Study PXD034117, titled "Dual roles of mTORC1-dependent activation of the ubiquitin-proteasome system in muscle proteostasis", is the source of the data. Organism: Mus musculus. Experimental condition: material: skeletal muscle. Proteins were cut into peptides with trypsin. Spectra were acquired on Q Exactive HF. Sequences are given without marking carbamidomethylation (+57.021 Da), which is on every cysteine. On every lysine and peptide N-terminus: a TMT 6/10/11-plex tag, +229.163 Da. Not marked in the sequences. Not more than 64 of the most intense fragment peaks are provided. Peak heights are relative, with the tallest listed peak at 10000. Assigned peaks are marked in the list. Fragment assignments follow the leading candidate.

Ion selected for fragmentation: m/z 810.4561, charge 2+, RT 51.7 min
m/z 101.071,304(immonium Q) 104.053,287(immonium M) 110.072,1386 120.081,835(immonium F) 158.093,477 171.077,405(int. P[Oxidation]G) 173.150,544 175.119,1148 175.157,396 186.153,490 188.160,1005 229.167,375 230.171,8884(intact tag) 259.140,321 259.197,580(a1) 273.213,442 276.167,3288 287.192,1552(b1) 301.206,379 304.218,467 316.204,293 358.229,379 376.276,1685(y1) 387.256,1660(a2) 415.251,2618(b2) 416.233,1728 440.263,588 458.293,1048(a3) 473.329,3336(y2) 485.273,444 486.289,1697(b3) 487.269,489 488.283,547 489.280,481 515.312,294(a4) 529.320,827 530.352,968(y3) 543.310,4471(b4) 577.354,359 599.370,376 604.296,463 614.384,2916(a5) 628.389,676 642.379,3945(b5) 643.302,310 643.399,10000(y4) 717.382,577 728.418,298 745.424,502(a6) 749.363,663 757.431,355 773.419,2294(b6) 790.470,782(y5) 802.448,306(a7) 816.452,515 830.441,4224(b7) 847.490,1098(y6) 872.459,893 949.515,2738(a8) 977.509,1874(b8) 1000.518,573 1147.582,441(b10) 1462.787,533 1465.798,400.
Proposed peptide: GQAGVMGFP[Oxidation]GPK (99%)
Calculated mass: 1618.8907 Da; Error: +4.3 ppm; Intensity explained: 72%; From protein: Collagen alpha-1(I) chain (Col1a1, P11087); Position in protein: 564-575; Precursor neutral mass: 1618.898 Da; Stretches of unproven order: none